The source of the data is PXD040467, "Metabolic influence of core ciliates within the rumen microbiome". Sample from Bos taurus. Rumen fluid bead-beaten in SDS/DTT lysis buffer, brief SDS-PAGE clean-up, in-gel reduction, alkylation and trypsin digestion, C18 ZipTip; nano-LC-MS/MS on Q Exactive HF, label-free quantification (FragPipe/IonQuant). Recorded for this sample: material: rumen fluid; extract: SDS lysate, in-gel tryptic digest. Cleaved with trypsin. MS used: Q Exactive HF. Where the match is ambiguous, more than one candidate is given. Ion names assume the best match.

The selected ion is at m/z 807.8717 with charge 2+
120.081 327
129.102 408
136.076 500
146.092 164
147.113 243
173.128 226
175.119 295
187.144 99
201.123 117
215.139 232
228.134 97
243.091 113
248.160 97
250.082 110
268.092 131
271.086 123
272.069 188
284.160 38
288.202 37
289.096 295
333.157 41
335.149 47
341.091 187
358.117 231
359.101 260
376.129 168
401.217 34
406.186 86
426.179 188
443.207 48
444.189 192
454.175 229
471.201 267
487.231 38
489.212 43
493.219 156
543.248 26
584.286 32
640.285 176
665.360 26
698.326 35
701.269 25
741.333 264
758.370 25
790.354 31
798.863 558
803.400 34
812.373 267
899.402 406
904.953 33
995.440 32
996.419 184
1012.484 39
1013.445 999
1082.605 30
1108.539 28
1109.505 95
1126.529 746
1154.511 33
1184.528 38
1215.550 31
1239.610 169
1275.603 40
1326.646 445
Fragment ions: 120.081: imm. F, 173.128: int SI-CO, 175.119: y1, 201.123: int SI, 228.134: int IN, 271.086: b2-H2O, 272.069: b2-NH3, 289.096: b2, 335.149: y2, 358.117: b3-H2O, 359.101: b3-NH3, 376.129: b3, 406.186: y3, 471.201: b4-H2O, 489.212: b4, 493.219: y4, 584.286: b5-H2O, 640.285: y5, 698.326: b6-H2O, 741.333: y6, 798.863: prec-H2O 2+, 812.373: y7, 899.402: y8, 995.440: y9-H2O, 996.419: y9-NH3, 1013.445: y9, 1109.505: y10-NH3, 1126.529: y10, 1239.610: y11, 1326.646: y12
Peptide candidates:
  QC(+57.02)SIINSATFSAC(+57.02)R, probability 0.99
Modifications: carbamidomethylation on C2 and carbamidomethylation on C13; Mass error: -0.1 ppm; Matched intensity: 67%; Cleavages seen: 12 of 13; From protein: Mucin-5B (MUC5B, F2FB42); Residues: 908-921; Protein's organism: Bos taurus; Observed mass: 1613.729 Da